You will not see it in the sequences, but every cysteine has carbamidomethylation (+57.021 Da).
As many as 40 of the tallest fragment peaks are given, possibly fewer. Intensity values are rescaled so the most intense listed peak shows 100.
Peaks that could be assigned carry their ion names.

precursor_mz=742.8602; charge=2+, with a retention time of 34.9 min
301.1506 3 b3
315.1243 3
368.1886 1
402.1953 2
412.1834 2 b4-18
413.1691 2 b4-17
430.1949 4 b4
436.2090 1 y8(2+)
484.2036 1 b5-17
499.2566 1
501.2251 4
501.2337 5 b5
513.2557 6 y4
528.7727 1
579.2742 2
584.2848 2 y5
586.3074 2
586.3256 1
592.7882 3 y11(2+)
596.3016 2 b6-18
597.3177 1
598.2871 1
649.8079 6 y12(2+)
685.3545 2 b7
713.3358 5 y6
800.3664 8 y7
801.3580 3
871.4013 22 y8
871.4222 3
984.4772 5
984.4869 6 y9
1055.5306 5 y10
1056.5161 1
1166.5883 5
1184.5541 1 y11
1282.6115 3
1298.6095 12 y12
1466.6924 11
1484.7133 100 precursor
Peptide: SVNEALASEASHNR
Estimated confidence: firm
Modifications: none; Elemental formula: C59H97N21O24; Monoisotopic mass: 1483.7015 Da; Error: +2.9 ppm; Explained intensity: 80%; Backbone bonds with an ion: 9 of 13; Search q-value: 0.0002; Order taken from the database: S1-V2, S11-R14

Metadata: Protein cleavage by trypsin. Spectra were acquired on timsTOF HT.